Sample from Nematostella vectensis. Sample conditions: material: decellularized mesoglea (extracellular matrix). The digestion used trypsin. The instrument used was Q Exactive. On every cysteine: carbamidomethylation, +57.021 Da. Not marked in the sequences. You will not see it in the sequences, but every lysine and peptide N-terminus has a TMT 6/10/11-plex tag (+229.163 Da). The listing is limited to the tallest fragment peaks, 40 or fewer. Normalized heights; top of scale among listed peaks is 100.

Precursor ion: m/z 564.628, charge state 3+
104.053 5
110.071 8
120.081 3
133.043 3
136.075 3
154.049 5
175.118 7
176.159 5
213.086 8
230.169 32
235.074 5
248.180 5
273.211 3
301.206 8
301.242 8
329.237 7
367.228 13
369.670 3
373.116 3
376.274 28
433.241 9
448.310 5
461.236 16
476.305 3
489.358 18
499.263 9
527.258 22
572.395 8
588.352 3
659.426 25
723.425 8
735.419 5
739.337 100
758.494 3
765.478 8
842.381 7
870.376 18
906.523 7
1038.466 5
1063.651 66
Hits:
  HCPDMVSM[+15.9949]IK (confident, 99%)
Mods: oxidation on M8; Elemental formula: C66[13C]8H124N16[15N]2O20S3; Intensity explained: 65%; Bond coverage: 7 of 9; Protein: glutaryl-CoA dehydrogenase (ETF) (NEMVEDRAFT_v1g159736, A7RKC0); Location: 297-306; Organism: Nematostella vectensis; Order not shown by the fragments: P3-D4, S7-M8
Peak identities: b4 at 739.337, cleaved tag at 230.169, y1 at 376.274, y4-64 at 659.426, b2 at 527.258, y2 at 489.358, b5 at 870.376, b1 at 367.228, a2 at 499.263, int PD at 213.086, y3-64 at 572.395, y4 at 723.425, imm. H at 110.071, a5 at 842.381, imm. M at 104.053, b7-18 at 1038.466, int SM[+15.9949] at 235.074, y5-64 at 758.494, int CPD at 373.116, imm. C(cam) at 133.043